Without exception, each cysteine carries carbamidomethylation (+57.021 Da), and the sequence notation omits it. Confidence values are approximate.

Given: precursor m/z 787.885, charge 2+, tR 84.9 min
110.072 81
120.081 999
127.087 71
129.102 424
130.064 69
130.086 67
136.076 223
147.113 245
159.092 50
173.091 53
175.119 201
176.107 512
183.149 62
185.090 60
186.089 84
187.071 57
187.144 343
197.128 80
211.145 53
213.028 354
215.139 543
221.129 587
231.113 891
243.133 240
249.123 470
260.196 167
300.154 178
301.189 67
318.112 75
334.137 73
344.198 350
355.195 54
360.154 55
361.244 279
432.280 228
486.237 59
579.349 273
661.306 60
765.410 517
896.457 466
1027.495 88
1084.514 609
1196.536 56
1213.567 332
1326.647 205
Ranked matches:
  FTLEGMMGEFATLK [99%]
Share of listed intensity explained: 81%
Bonds covered: 11 of 13
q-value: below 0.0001
Organism: Dreissena polymorpha
Precursor neutral mass: 1573.755 Da
Peak identities: 120.08: Imm-F, 129.10: y_1-H2O, 130.09: y_1-NH3, 147.11: y_1, 173.09: internal AT, 187.07: internal EG, 187.14: internal TL-CO, 197.13: internal TL-H2O, 215.14: internal TL, 221.13: a_2, 231.11: b_2-H2O, 243.13: internal LE, 249.12: b_2, 260.20: y_2, 300.15: internal LEG, 318.11: internal EGM, 334.14: internal GEF, 344.20: b_3-H2O, 361.24: y_3, 432.28: y_4, 579.35: y_5, 661.31: b_6-H2O, 765.41: y_7, 896.46: y_8, 1027.50: y_9, 1084.51: y_10, 1196.54: y_11-NH3, 1213.57: y_11, 1326.65: y_12

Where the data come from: Species sampled: Dreissena polymorpha. Digestion of the proteins employed trypsin. The instrument used was Q Exactive HF.